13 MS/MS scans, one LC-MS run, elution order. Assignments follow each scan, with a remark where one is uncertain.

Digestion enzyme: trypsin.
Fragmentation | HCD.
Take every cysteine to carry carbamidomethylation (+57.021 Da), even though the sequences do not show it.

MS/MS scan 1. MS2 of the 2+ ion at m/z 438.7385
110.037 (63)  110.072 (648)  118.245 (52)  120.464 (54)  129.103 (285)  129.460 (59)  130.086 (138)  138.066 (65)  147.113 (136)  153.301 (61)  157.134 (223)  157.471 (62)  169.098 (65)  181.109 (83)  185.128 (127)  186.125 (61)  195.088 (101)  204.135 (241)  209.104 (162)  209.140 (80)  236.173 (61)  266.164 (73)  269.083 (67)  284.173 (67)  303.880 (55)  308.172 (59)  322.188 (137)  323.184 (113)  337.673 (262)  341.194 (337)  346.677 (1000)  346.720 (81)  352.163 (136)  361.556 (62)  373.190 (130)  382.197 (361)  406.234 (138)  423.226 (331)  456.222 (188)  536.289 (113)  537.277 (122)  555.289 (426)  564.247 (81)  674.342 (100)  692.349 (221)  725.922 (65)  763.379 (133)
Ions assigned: 147.113 is y1; 204.135 is y2; 341.194 is y3; 456.222 is y4; 555.289 is y5; 692.349 is y6; 346.677 is y6++; 763.379 is y7; 382.197 is y7++; 185.128 is b2; 322.188 is b3; 536.289 is b5; 129.103 is y1-H2O; 130.086 is y1-NH3; 186.125 is y2-H2O; 323.184 is y3-H2O; 537.277 is y5-H2O; 674.342 is y6-H2O; 337.673 is y6-H2O++; 373.190 is y7-H2O++; 157.134 is a2; 181.109 is internal AH-CO; 195.088 is internal HG; 209.104 is internal AH; 308.172 is internal AHV; 352.163 is internal HVD; 110.072 is imm(H)
Best match: IAHVDHGK
Conf.: 0.99
Chemical formula: C38H61N13O11
Mass error: +1.3 ppm
Matched intensity: 79%
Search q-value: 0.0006
Specificity: one end was not made by the enzyme

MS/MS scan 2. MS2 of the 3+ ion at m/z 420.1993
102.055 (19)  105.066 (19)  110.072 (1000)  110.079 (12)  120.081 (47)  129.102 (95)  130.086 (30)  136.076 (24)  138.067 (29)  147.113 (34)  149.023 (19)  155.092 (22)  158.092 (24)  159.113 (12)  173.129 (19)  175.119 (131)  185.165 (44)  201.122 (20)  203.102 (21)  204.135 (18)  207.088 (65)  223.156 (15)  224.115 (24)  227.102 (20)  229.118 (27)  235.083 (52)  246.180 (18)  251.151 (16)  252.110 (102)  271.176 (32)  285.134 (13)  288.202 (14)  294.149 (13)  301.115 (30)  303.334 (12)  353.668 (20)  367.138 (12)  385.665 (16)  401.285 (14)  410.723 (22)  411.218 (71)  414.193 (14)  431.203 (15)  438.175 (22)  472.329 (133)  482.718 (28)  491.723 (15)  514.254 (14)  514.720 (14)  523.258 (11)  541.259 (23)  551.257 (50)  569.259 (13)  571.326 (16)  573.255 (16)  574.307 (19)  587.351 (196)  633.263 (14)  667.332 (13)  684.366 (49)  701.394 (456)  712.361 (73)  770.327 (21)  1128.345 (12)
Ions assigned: 147.113 is y1; 294.149 is y2; 431.203 is y3; 633.263 is y5; 770.327 is y6; 385.665 is y6++; 573.255 is y9++; 129.102 is y1-H2O; 130.086 is y1-NH3; 353.668 is y6-CH4SO++; 514.720 is y8-H2O++; 541.259 is y9-CH4SO++; 185.165 is a2; 414.193 is precursor-H2O+++; 102.055 is imm(E); 110.072 is imm(H); 120.081 is imm(F)
Best match: IVEFHSDHM[Oxidation]K
Conf.: 0.70

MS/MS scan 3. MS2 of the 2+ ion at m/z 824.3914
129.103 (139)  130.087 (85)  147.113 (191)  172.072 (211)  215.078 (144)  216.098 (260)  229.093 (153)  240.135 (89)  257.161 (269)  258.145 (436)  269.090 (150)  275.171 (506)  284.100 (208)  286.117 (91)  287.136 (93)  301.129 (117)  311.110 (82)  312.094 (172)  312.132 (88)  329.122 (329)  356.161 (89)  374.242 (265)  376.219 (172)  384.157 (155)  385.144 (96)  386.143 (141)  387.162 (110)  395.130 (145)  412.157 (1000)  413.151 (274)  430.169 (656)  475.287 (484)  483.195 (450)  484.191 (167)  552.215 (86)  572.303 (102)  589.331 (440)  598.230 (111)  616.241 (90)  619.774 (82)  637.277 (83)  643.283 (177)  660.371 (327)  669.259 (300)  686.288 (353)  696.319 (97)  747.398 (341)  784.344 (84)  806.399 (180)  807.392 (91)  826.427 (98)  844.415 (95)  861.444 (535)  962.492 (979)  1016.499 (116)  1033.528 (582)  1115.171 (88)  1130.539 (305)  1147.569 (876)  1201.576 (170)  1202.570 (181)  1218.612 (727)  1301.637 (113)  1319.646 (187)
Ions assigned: 147.113 is y1; 275.171 is y2; 374.242 is y3; 475.287 is y4; 589.331 is y5; 660.371 is y6; 747.398 is y7; 861.444 is y8; 962.492 is y9; 1033.528 is y10; 1147.569 is y11; 1218.612 is y12; 1319.646 is y13; 215.078 is b2; 329.122 is b3; 430.169 is b4; 686.288 is b7; 129.103 is y1-H2O; 130.087 is y1-NH3; 257.161 is y2-H2O; 258.145 is y2-NH3; 572.303 is y5-NH3; 844.415 is y8-NH3; 1016.499 is y10-NH3; 1130.539 is y11-NH3; 1201.576 is y12-NH3; 1301.637 is y13-H2O; 311.110 is b3-H2O; 312.094 is b3-NH3; 412.157 is b4-H2O; 483.195 is b5-H2O; 598.230 is b6-NH3; 669.259 is b7-NH3; 301.129 is a3; 216.098 is internal NT; 229.093 is internal NN; 287.136 is internal NTA; 387.162 is internal NSAN; 1202.570 is y12-NH3 isotope
Best match: [Carbamyl]-GNNTANATNSANTVQK
Conf.: 0.75

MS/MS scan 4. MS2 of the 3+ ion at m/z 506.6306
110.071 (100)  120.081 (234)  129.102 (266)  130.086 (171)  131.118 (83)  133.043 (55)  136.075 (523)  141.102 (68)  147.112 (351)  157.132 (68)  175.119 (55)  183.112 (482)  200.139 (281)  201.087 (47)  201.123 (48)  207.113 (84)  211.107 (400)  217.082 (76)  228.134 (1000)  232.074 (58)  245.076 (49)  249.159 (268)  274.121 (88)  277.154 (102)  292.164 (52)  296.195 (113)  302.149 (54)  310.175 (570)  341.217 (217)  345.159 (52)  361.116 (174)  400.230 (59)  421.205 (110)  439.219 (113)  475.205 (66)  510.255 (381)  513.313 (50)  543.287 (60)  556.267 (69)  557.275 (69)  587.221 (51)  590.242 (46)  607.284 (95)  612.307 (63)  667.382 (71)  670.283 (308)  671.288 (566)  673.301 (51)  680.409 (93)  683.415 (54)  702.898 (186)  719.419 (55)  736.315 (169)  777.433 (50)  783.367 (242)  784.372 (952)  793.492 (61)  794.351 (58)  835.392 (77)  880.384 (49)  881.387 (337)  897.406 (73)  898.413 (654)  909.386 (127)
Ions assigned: 147.112 is y1; 612.307 is y5; 667.382 is y11++; 702.898 is y12++; 680.409 is b6; 793.492 is b7; 129.102 is y1-H2O; 130.086 is y1-NH3; 157.132 is a2; 110.071 is imm(H)
Best match: IALRPEILAEHQK
Conf.: 0.80

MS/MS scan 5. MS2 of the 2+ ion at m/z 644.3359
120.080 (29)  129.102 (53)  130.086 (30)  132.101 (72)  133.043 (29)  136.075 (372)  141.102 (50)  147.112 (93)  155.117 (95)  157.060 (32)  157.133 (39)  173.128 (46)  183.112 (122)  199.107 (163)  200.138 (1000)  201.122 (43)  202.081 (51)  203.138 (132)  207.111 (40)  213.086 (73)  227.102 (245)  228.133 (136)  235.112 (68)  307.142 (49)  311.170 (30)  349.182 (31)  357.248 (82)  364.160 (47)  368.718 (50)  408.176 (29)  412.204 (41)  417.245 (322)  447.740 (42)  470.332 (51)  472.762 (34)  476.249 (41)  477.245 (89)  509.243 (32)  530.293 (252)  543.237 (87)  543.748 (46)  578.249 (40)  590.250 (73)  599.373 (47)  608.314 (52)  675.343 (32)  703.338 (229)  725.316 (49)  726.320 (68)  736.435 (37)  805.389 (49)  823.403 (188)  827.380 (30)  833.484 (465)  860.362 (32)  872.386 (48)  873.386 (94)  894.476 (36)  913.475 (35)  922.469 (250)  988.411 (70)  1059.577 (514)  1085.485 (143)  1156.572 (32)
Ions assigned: 132.101 is y1; 203.138 is y2; 201.122 is b2; 509.243 is b6; 608.314 is b7; 823.403 is b9; 412.204 is b9++; 922.469 is b10; 1156.572 is b12; 183.112 is b2-H2O; 805.389 is b9-H2O; 173.128 is a2; 894.476 is a10; 136.075 is imm(Y)
Best match: VTGGGHVSQVYAI
Conf.: 0.99
Chemical formula: C57H90N16O18
Mass error: -3.6 ppm
Matched intensity: 21%
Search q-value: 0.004
Source protein: Small ribosomal subunit protein uS9 (RPS16A, A0A1D8PCW6)
Specificity: one end was not made by the enzyme

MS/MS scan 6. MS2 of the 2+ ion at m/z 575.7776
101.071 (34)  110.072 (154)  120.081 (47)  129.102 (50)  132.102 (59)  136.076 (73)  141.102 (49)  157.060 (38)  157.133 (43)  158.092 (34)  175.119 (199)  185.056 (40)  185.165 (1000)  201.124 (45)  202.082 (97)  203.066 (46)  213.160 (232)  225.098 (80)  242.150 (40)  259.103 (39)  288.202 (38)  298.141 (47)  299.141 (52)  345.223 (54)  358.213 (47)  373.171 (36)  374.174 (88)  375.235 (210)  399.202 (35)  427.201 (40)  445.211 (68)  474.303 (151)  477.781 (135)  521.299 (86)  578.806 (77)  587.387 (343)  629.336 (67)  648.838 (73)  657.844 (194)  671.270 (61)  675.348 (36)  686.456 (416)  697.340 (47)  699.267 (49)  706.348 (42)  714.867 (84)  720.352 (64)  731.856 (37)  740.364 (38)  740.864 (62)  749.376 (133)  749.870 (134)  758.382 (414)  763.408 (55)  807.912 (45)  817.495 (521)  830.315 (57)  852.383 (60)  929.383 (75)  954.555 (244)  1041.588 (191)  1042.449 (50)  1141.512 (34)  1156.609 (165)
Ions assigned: 175.119 is y1; 288.202 is y2; 345.223 is y3; 763.408 is y6; 158.092 is y1-NH3; 259.103 is a3
Best match: GDNTDW[Trp->Kynurenin]LGIR
Conf.: 0.40

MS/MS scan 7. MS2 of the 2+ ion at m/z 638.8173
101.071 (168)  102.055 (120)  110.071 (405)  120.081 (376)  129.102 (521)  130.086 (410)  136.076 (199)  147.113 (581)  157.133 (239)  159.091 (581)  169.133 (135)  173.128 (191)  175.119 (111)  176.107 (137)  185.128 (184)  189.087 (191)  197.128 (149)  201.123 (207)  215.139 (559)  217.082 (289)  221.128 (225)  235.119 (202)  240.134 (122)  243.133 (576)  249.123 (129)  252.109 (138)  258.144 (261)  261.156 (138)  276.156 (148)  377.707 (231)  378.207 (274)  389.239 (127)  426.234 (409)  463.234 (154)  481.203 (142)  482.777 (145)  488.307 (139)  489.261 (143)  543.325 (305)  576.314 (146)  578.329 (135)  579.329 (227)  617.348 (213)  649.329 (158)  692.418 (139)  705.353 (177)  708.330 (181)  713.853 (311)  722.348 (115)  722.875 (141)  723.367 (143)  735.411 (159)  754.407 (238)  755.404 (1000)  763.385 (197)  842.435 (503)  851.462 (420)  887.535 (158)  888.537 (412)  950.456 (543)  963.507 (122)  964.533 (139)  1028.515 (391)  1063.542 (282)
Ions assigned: 175.119 is y1; 543.325 is y5; 755.404 is y7; 378.207 is y7++; 842.435 is y8; 1028.515 is y9; 249.123 is b2; 221.128 is a2; 120.081 is imm(F); 159.091 is imm(W)
Best match: FTWSPDTAPVR
Conf.: 0.99
Chemical formula: C59H85N15O17
Mass error: -3.7 ppm
Matched intensity: 24%
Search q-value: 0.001
Source protein: Cofilin (COF1, A0A1D8PMW6)
Specificity: one end was not made by the enzyme

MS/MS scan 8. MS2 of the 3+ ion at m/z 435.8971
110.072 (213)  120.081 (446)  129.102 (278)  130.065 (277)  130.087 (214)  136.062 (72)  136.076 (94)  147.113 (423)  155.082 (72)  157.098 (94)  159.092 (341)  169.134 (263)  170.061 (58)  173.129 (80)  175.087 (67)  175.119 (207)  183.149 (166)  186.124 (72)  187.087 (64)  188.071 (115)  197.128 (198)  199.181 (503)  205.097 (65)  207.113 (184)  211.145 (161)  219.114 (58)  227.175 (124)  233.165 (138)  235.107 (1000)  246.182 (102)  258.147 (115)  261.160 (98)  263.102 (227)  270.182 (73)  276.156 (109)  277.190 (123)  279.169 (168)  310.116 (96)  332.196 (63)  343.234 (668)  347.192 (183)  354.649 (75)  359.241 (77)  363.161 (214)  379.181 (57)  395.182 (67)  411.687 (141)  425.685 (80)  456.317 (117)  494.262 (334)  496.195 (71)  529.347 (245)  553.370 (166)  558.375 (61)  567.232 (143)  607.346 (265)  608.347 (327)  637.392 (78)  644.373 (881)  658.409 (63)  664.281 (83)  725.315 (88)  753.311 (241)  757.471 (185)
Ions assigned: 147.113 is y1; 246.182 is y2; 343.234 is y3; 456.317 is y4; 553.370 is y5; 277.190 is y5++; 395.182 is b3; 567.232 is b5; 753.311 is b6; 425.685 is b7++; 129.102 is y1-H2O; 130.087 is y1-NH3; 725.315 is a6; 310.116 is internal HGD; 496.195 is internal WHGD; 110.072 is imm(H); 159.092 is imm(W)
Best match: AWHGDWPLPVK
Conf.: 0.99
Chemical formula: C64H88N16O14
Mass error: +2.2 ppm
Matched intensity: 28%
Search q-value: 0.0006
Source protein: Alcohol dehydrogenase 1 (ADH1, P00330)
Specificity: one end was not made by the enzyme

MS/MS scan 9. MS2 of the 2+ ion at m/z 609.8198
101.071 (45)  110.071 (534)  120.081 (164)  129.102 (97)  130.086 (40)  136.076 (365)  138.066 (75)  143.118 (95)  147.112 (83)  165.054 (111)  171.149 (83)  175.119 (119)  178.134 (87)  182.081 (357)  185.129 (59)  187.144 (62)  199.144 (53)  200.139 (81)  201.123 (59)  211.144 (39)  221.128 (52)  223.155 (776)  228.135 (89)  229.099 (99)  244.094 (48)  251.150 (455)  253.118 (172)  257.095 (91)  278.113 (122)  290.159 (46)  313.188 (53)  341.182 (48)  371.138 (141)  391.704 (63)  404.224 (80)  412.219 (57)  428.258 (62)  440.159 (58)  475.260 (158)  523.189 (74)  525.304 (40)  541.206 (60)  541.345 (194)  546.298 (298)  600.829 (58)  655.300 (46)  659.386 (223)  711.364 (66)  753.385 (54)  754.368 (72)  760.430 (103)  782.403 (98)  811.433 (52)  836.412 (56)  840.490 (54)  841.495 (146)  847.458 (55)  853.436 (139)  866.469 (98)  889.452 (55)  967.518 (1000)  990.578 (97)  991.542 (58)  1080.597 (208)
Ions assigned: 182.081 is y1; 253.118 is y2; 199.144 is b2; 313.188 is b3; 711.364 is b7; 782.403 is b8; 853.436 is b9; 836.412 is b9-NH3; 171.149 is a2; 136.076 is imm(Y)
Best match: VVNEPTAAALAY
Conf.: 0.95
Chemical formula: C55H87N13O18
Mass error: -3.4 ppm
Matched intensity: 17%
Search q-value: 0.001
Specificity: one end was not made by the enzyme

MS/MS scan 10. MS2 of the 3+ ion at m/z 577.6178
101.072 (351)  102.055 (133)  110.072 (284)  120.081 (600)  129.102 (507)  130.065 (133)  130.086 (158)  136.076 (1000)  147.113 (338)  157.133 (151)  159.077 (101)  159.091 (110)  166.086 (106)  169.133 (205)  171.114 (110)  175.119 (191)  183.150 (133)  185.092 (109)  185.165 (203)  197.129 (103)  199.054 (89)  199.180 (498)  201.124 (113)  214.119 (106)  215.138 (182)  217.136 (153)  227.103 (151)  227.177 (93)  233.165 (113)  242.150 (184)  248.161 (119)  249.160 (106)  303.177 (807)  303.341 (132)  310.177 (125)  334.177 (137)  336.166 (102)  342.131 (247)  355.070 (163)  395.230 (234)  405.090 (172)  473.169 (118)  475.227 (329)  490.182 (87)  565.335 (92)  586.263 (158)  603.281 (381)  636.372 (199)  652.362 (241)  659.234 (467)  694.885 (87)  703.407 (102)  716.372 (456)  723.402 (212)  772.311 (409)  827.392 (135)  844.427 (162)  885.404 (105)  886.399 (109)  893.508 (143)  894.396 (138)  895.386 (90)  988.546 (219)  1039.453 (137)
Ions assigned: 175.119 is y1; 303.177 is y2; 475.227 is y4; 603.281 is y5; 716.372 is y6; 844.427 is y7; 342.131 is b3; 473.169 is b4; 659.234 is b6; 772.311 is b7; 885.404 is b8; 586.263 is y5-NH3; 827.392 is y7-NH3; 185.092 is a2; 101.072 is imm(Q); 102.055 is imm(E)
Best match: DPEMGEIIQLQGDQR picked at isotope +2
Conf.: 0.99
Chemical formula: C71H117N21O27S
Matched intensity: 33%

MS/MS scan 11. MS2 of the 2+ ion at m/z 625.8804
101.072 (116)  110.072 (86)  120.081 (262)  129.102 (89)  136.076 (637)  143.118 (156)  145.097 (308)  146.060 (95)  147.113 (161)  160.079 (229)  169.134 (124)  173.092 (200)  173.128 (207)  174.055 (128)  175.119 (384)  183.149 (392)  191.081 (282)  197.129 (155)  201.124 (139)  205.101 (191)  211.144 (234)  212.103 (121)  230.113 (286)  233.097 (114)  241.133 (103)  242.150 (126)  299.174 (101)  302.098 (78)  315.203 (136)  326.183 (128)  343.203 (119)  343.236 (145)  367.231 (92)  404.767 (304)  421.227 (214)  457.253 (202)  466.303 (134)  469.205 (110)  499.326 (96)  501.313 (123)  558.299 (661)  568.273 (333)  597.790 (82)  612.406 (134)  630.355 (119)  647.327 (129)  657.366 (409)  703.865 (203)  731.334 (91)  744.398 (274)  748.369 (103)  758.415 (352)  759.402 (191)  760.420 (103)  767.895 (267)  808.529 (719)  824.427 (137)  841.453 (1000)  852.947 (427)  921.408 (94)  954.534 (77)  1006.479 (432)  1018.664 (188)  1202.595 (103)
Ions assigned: 147.113 is y1; 343.236 is y3; 499.326 is y5; 612.406 is y6; 808.529 is y8; 404.767 is y8++; 1018.664 is y10; 233.097 is b2; 129.102 is y1-H2O; 205.101 is a2
Best match: MTPLPVIGVPVK
Conf.: 0.85
Chemical formula: C59H103N13O14S
Mass error: -0.5 ppm
Matched intensity: 15%
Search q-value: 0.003
Source protein: Phosphoribosylaminoimidazole carboxylase (ADE2, Q92210)
Specificity: one end was not made by the enzyme

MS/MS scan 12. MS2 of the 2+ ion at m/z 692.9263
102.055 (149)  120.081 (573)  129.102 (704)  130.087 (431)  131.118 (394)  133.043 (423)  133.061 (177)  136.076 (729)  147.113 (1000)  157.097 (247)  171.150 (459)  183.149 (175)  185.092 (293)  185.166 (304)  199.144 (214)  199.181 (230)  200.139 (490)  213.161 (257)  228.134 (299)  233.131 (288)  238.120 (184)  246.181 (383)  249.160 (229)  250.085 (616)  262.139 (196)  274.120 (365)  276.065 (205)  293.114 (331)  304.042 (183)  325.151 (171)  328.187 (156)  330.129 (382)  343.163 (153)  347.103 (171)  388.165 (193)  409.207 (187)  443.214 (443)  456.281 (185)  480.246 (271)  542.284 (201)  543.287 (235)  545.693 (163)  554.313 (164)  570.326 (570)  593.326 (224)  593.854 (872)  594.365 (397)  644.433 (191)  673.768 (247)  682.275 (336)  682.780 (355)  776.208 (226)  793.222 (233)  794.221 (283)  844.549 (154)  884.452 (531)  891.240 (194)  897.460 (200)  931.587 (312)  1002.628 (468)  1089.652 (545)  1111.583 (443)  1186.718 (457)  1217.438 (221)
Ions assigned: 147.113 is y1; 644.433 is y6; 844.549 is y8; 931.587 is y9; 1002.628 is y10; 1089.652 is y11; 1186.718 is y12; 593.854 is y12++; 199.144 is b2; 129.102 is y1-H2O; 130.087 is y1-NH3; 171.150 is a2; 343.163 is internal PSAS
Best match: VVPSASSLVITALK
Conf.: 0.99
Chemical formula: C63H113N15O19
Mass error: +3.1 ppm
Matched intensity: 28%
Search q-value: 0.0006
Source protein: Large ribosomal subunit protein uL11 (RPL12, Q5AJF7)
Specificity: one end was not made by the enzyme

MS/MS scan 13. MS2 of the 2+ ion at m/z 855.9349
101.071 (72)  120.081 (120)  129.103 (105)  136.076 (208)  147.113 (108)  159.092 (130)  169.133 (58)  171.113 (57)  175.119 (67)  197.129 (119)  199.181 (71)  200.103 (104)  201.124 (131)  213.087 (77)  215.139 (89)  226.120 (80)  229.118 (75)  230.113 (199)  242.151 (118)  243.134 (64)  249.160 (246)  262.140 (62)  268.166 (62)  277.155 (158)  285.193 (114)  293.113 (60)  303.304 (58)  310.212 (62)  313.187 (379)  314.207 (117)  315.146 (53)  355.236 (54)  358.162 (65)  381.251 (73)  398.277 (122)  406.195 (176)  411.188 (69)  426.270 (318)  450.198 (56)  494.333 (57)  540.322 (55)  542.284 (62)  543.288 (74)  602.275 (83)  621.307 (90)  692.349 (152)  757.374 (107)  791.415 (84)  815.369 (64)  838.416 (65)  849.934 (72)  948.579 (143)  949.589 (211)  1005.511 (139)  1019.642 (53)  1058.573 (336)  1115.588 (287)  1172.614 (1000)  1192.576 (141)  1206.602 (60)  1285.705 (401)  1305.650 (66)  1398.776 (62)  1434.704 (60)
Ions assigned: 147.113 is y1; 262.140 is y2; 1192.576 is y10; 1305.650 is y11; 1434.704 is y12; 277.155 is b2; 406.195 is b3; 129.103 is y1-H2O; 249.160 is a2; 101.071 is imm(Q); 120.081 is imm(F); 136.076 is imm(Y)
Best match: IYELGELQDQFIDK
Conf.: 0.75